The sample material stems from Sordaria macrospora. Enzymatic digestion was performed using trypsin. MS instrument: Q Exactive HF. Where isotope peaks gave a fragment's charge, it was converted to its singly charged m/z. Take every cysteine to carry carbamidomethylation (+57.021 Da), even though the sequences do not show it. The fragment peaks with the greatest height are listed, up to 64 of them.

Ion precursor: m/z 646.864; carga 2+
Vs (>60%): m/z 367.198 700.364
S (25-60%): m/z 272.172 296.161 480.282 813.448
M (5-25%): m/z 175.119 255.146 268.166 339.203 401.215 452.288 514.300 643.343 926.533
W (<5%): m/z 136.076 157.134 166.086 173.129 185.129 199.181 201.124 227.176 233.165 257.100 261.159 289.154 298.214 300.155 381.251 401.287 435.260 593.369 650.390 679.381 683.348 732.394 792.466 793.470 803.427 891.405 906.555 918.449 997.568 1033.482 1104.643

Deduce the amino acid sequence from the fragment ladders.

The neutral mass calculated from the precursor m/z 646.864 and charge 2+ is 1291.713 Da.

For the y series, read from the C-terminus and start from water plus a proton (19.018):
y1 175.119: +156.101 = R
y2 272.172: +97.053 = P
y3 401.215: +129.043 = E
y4 514.300: +113.085 = L/I
y5 643.343: +129.043 = E
y6 700.364: +57.021 = G
y7 813.448: +113.084 = L/I
y8 926.533: +113.085 = L/I
y9 997.568: +71.035 = A
Taking the last y ion from MH+ leaves 295.15 = an unresolved gap

b ions in order from the N-terminus, measured from a proton (1.007):
b ion 296.161: +295.154 = an unresolved gap
b ion 367.198: +71.037 = A
b ion 480.282: +113.084 = L/I
b ion 593.369: +113.087 = L/I
b ion 650.390: +57.021 = G

So far the sequence reads <gap 295.154>ALLGELEPR, with masses in place of the unread parts. L = Leu or Ile.

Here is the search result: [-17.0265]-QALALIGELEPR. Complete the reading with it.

The gap of 295.154 is [-17.0265]-QAL, calculated 295.153.
Total: 1291.714 Da calculated, 1291.713 Da from the precursor.

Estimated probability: 0.99
Fragment annotation:
700.364 → y6
367.198 → b4
813.448 → y7
296.161 → b3
272.172 → y2
480.282 → b5
926.533 → y8
339.203 → a4
514.300 → y4
268.166 → a3
452.288 → a5
643.343 → y5
255.146 → y2-NH3
401.215 → y3
175.119 → y1
593.369 → b6
199.181 → internal LI-CO
997.568 → y9
185.129 → internal AL
650.390 → b7
157.134 → internal AL-CO
300.155 → internal IGE
298.214 → internal LAL
227.176 → internal LI